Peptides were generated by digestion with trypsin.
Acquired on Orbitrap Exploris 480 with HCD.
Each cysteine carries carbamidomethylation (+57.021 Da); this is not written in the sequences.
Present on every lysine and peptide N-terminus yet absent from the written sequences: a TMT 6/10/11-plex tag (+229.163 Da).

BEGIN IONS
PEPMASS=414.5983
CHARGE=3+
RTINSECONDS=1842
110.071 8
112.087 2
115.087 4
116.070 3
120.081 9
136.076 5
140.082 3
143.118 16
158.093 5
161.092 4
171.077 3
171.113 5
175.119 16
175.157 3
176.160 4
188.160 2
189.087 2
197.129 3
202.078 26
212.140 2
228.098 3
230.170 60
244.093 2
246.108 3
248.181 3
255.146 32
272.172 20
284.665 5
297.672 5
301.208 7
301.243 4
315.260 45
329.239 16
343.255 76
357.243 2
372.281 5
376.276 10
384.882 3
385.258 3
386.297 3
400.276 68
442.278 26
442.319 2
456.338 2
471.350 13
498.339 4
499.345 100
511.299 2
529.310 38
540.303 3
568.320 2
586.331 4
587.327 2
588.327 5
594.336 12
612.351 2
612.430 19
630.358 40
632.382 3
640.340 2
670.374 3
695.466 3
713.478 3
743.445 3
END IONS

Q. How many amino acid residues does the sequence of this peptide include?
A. 10 amino acid residues.

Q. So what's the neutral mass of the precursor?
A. Neutral mass = 3 × (m/z − 1.00728) = 1240.773 Da.

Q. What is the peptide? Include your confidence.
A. VAVITSGIPR, 99%

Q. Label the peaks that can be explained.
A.
175.119 y1 +R
272.172 y2 +P
385.258 y3 +I
442.278 y4 +G
529.310 y5 +S
630.358 y6 +T
743.445 y7 +I
329.239 b1 +V
400.276 b2 +A
499.345 b3 +V
612.430 b4 +I
713.478 b5 +T
158.093 y1-17
255.146 y2-17
511.299 y5-18
612.351 y6-18
695.466 b5-18
301.243 a1
372.281 a2
471.350 a3
143.118 int. AV-28
161.092 int. TS-28
171.077 int. TS-18
171.113 int. AV
189.087 int. TS
228.098 int. TSG-18
246.108 int. TSG
112.087 imm R-17
230.170 tag ion

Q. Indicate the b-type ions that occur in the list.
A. b1, b2, b3, b4 and b5.

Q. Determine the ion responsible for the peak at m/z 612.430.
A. The peak at m/z 612.430 comes from b4, that is, the first 4 residues (VAVI), charge 1+.

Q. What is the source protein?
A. Malate dehydrogenase (EG352_09885, A0A1Z3W3L9, Chryseobacterium indologenes), residues 73 to 82; it is shared, with other genes numbering 3.